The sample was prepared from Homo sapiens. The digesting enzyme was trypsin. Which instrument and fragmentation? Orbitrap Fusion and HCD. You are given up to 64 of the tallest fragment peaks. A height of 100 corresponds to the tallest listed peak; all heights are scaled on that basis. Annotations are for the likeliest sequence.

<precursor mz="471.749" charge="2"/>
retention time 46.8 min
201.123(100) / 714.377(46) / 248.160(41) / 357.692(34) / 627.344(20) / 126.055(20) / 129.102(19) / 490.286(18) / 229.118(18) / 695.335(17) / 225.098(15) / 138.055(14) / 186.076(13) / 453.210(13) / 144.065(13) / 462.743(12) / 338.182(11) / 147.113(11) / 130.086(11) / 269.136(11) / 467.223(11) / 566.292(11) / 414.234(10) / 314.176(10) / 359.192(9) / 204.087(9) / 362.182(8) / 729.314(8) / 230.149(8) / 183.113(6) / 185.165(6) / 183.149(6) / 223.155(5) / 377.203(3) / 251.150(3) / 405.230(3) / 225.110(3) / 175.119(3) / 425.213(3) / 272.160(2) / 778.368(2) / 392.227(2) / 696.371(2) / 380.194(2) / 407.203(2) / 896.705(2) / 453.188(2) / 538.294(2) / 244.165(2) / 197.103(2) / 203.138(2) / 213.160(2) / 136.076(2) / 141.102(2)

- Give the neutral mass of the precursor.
  941.483 Da, where the mass equals 2 times (m/z − 1.00728).

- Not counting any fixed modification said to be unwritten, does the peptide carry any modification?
  No.

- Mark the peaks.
  y1 147.113, y2 248.160, y3 377.203, y4 490.286, y5 627.344, y5++ 314.176, y6 714.377, y6++ 357.692, y7++ 414.234, b2 229.118, b4 453.210, b5 566.292, b6 695.335, y1-H2O 129.102, y1-NH3 130.086, y2-H2O 230.149, y3-H2O 359.192, y6-H2O 696.371, y7-H2O++ 405.230, b7-H2O 778.368, a2 201.123, a4 425.213, a5 538.294, precursor-H2O++ 462.743, int SH-CO 197.103, int HI-CO 223.155, int SH 225.098, int HI 251.150, int LSH 338.182, int HIE-H2O 362.182, int HIE 380.194, int SHIE 467.223

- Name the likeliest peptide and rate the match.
  DLSHIETK 99%

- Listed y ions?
  y1, y2, y3, y4, y5, y6 and y7.

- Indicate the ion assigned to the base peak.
  m/z 201.123 represents a2, namely the first 2 residues (DL), charge 1+, minus CO.

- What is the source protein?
  Malate dehydrogenase, mitochondrial (MDH2, P40926), residues 67 to 74.